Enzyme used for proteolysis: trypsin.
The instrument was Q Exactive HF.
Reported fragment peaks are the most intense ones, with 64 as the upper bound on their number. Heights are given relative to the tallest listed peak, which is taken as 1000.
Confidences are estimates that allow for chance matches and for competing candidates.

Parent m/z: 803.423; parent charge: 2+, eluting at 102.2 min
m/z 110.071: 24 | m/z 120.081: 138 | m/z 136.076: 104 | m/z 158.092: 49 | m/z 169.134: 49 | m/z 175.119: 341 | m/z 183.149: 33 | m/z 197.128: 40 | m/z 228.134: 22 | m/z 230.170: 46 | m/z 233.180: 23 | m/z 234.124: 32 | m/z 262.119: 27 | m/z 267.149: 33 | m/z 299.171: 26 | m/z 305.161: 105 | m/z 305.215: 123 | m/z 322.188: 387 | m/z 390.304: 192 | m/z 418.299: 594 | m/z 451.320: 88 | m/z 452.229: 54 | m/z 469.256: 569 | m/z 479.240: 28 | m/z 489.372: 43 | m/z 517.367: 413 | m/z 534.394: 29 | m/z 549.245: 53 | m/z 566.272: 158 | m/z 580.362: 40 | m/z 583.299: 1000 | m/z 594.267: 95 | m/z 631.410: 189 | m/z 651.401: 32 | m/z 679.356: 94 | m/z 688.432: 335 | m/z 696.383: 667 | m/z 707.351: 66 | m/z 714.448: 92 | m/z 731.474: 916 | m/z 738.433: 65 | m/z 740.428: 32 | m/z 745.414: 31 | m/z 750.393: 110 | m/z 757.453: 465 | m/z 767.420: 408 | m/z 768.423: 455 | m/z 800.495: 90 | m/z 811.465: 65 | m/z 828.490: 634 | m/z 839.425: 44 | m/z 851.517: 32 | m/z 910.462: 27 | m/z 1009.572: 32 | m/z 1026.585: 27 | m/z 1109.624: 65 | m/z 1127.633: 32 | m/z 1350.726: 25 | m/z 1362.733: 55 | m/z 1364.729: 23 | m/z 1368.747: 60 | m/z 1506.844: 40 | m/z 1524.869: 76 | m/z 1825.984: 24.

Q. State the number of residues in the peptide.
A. Number of residues: 11.

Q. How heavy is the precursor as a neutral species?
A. It is 1604.831 Da, since (m/z − 1.00728) × 2 gives that value.

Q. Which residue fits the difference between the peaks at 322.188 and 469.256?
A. The observed gap, 147.068, agrees with the residue mass of phenylalanine (F), 147.068.

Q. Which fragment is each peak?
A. 583.299 = y4, 696.383 = y5, 418.299 = b1, 469.256 = y3, 517.367 = b2, 767.420 = y6, 322.188 = y2, 175.119 = y1, 688.432 = b4, 390.304 = a1, 631.410 = b3, 566.272 = y4-NH3, 120.081 = imm(F), 305.215 = whole tag, 750.393 = y6-NH3, 305.161 = y2-NH3, 679.356 = y5-NH3, 452.229 = y3-NH3, 158.092 = y1-NH3, 839.425 = b5, 489.372 = a2, 234.124 = int(NF-CO), 262.119 = int(NF), 910.462 = b6, 299.171 = int(ALN), 228.134 = int(LN)

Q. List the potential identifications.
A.
1. [TMTpro]-LVNGC[Trioxidation]ALNFFR (90%)